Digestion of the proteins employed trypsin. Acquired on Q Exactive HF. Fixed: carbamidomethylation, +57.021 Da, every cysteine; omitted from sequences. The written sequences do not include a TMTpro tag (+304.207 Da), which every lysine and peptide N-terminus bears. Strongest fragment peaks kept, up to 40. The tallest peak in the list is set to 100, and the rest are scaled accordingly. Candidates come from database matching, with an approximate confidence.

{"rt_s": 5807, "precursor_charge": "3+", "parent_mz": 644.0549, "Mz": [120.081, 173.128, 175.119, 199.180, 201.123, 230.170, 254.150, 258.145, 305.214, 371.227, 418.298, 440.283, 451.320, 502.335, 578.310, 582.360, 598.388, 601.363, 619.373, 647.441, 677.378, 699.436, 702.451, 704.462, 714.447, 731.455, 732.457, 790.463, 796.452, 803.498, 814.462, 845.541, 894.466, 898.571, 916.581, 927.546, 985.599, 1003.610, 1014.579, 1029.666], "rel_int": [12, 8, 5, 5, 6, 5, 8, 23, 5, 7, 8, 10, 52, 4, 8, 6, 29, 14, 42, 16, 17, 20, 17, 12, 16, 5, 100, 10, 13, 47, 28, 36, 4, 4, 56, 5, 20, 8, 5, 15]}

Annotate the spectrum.
451.320 = y1, 598.388 = y2, 699.436 = y3, 814.462 = y4, 927.546 = y5, 1014.579 = y6, 418.298 = b1, 619.373 = b4, 732.457 = b5, 845.541 = b6, 916.581 = b7, 1003.610 = b8, 796.452 = y4-H2O, 601.363 = b4-H2O, 714.447 = b5-H2O, 898.571 = b7-H2O, 985.599 = b8-H2O, 704.462 = a5, 173.128 = int. SI-CO, 201.123 = int. SI, 258.145 = int. GSI, 371.227 = int. GSIL, 120.081 = immonium F, 305.214 = tag ion

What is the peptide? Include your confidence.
{"IGGSILASLDTFK": 0.99}

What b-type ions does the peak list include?
b1, b4, b5, b6, b7 and b8.

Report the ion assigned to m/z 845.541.
The ion b6 accounts for m/z 845.541: the first 6 residues (IGGSIL), charge 1+.

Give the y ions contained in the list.
y1, y2, y3, y4, y5 and y6.